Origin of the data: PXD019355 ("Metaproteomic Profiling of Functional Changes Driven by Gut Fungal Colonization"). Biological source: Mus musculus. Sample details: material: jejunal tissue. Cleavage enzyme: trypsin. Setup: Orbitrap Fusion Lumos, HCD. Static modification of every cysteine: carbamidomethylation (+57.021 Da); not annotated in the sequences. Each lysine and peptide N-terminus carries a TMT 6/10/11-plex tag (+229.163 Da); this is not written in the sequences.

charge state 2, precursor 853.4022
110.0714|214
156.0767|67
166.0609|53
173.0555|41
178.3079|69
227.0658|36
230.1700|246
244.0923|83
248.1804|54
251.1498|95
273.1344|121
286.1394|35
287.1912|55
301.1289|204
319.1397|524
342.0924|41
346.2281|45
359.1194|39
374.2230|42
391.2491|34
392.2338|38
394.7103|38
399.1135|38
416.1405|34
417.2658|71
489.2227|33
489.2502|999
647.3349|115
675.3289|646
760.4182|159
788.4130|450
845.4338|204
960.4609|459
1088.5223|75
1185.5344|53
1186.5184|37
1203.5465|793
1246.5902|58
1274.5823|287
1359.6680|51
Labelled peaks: 319.1397 is y2 +HY, 287.1912 is b1 +G, 374.2230 is b2 +S, 489.2502 is b3 +D, 675.3289 is b4 +W, 788.4130 is b5 +L, 845.4338 is b6 +G, 960.4609 is b7 +D, 1088.5223 is b8 +Q, 1203.5465 is b9 +D, 1274.5823 is b10 +A, 301.1289 is y2-H2O, 1185.5344 is b9-H2O, 1186.5184 is b9-NH3, 346.2281 is a2, 647.3349 is a4, 760.4182 is a5, 1246.5902 is a10, 173.0555 is int(GD), 244.0923 is int(DQ), 251.1498 is int(IH), 286.1394 is int(LGD), 359.1194 is int(DQD), 416.1405 is int(GDQD), 110.0714 is immonium H, 230.1700 is tag ion
Hits:
1. GSDWLGDQDAIHY (99%)
Molecular formula: C73[13C]4H109N18[15N]O25; Theoretical neutral mass: 1704.7947 Da; Error: -2.8 ppm; Explained intensity: 89%; Bonds covered: 11 of 12; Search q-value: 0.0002; From protein: Succinate dehydrogenase [ubiquinone] flavoprotein subunit, mitochondrial (Sdha, Q8K2B3); Neutral mass: 1704.790 Da; Residues whose order the peaks leave open: H12-Y13